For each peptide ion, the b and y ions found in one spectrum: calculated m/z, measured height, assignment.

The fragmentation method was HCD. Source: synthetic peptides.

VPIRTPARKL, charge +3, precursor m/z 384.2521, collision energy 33
260.197 2 y2+
421.272 9 y7++
477.814 31 y8++
487.335 2 y4+
526.340 100 y9++
584.388 7 y5+
685.436 5 y6+

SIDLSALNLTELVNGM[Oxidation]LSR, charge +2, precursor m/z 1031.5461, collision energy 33
175.119 12 y1+
201.123 31 b2+
262.151 12 y2+
316.150 100 b3+
375.235 10 y3+
429.234 16 b4+
516.266 10 b5+
579.292 21 y5+
587.304 23 b6+
693.335 54 y6+
700.388 7 b7+
792.403 38 y7+
814.430 8 b8+
905.487 33 y8+
927.515 21 b9+
1028.562 2 b10+
1034.530 34 y9+
1135.578 76 y10+
1248.662 31 y11+
1270.689 2 b12+
1362.705 55 y12+
1475.789 23 y13+
1483.800 9 b14+
1546.826 11 y14+
1633.858 9 y15+

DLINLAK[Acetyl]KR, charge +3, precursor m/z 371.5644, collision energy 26
175.119 6 y1+
229.118 12 b2+
237.163 2 y3++
272.682 5 y4++
303.214 5 y2+
329.224 19 y5++
386.245 61 y6++
442.787 100 y7++
473.319 16 y3+
499.329 3 y8++
544.357 47 y4+
657.441 34 y5+
771.484 21 y6+

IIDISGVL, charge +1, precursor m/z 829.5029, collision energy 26
227.175 16 b2+
231.170 4 y2+
342.202 100 b3+
375.224 18 y4+
455.286 26 b4+
488.308 13 y5+
542.318 29 b5+
599.340 36 b6+
603.335 9 y6+
698.408 64 b7+

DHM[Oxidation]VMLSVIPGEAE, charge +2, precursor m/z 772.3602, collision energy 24
148.060 4 y1+
219.098 6 y2+
400.129 1 b3+
499.197 3 b4+
502.214 100 y5+
521.757 1 b9++
615.298 10 y6+
630.237 4 b5+
698.834 2 b13++
743.321 10 b6+
830.354 4 b7+
929.422 11 b8+
1042.506 47 b9+
1325.623 1 b12+

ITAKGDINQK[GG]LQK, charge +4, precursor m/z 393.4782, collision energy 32
147.113 93 y1+
215.139 23 b2+
275.171 52 y2+
293.663 2 b6++
379.730 3 y5++
388.255 100 y3+
407.227 5 b8++
493.293 2 y7++
550.807 5 y8++
579.317 2 y9++
586.320 90 b6+
630.393 53 y4+
643.365 13 y10++
678.883 3 y11++
699.404 14 b7+
758.452 20 y5+
813.446 6 b8+
872.495 10 y6+
941.505 5 b9+
1100.606 4 y8+

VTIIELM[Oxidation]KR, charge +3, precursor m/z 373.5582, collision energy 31
175.119 49 y1+
201.123 31 b2+
282.170 6 y4++
303.214 10 y2+
346.692 16 y5++
403.234 81 y6++
450.249 13 y3+
459.776 22 y7++
510.300 19 y8++
563.333 46 y4+
692.376 100 y5+
805.460 83 y6+

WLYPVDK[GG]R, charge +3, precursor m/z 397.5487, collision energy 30
175.119 25 y1+
209.132 2 y2++
266.646 2 y3++
300.171 47 b2+
364.706 81 y5++
417.257 72 y2+
463.234 20 b3+
532.284 100 y3+
560.287 9 b4+
631.352 44 y4+
728.405 58 y5+

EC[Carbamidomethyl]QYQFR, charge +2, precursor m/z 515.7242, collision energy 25
175.119 23 y1+
290.081 20 b2+
322.187 73 y2+
371.188 8 y5++
418.139 5 b3+
450.246 78 y3+
451.203 20 y6++
581.202 2 b4+
613.309 100 y4+
741.368 82 y5+
901.398 2 y6+

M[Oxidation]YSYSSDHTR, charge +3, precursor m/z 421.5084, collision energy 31
175.119 17 y1+
207.116 30 y3++
264.630 10 y4++
276.167 43 y2+
308.146 18 y5++
311.106 9 b2+
351.662 49 y6++
398.138 3 b3+
413.226 70 y3+
433.194 27 y7++
476.710 15 y8++
528.253 29 y4+
558.241 3 y9++
615.284 47 y5+
702.317 100 y6+
865.380 14 y7+
952.412 8 y8+